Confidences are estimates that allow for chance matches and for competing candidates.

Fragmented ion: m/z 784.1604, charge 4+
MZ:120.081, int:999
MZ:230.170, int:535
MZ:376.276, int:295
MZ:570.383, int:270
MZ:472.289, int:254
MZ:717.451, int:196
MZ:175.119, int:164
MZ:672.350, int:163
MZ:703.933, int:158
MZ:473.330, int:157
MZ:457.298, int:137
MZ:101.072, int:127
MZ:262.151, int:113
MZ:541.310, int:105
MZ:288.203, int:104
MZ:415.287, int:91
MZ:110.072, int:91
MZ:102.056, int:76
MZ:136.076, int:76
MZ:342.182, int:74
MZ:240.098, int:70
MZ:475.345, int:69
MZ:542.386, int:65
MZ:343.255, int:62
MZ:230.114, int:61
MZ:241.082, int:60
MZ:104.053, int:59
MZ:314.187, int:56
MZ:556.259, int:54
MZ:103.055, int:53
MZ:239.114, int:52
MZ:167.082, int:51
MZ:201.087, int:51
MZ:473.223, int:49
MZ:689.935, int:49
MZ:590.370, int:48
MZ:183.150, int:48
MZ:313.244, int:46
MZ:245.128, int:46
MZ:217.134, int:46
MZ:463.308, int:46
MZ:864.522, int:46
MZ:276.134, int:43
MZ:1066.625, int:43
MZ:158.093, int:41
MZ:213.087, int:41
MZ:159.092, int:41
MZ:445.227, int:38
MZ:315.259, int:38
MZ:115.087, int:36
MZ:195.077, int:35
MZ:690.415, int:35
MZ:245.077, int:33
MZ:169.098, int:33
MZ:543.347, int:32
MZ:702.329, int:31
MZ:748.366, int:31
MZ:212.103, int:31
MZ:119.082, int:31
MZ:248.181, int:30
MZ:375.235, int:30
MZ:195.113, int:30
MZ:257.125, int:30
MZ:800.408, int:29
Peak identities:
immonium Q	101.072
immonium M	104.053
immonium F	120.081
y1-17	158.093
y1	175.119
internal PP	195.113
internal TQ-18	212.103
internal TQ	230.114
tag ion	230.170
y2-17	245.128
internal QQ	257.125
y2	262.151
internal FQ	276.134
a1	315.259
internal PPF	342.182
b1	343.255
y3	375.235
internal GK[TMT6plex]	415.287
b2	457.298
y4	472.289
internal PPFM	473.223
y5-98	541.310
a3	542.386
internal QGK[TMT6plex]	543.347
b3	570.383
y6-98	672.350
internal FQGK[TMT6plex]	690.415
internal PPFMTQ	702.329
b8^2	703.933
b4	717.451
y7-98	800.408
b5	864.522
Top hit: [TMT6plex]-LNLFFQGK[TMT6plex]PPFMTQQQMS[Phospho]PLSR
Confidence: 99%
Other contenders: nothing close
Theoretical neutral mass: 3132.6060 Da
Precursor mass error: +2.1 ppm
Matched intensity: 68%
Bonds covered: 10 of 21
From protein: Citron Rho-interacting kinase (CIT, O14578)
Position in protein: 27-48
Residues the ladder does not order: Q6-K8, P9-S18

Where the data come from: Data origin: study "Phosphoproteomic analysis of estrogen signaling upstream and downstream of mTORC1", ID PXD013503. The sample was sourced from Homo sapiens. Conditions of this sample: strain: MCF-7; material: cells; mixed conditions: estrogen; estrogen plus rapamycin. What were the spectra measured on? Q Exactive.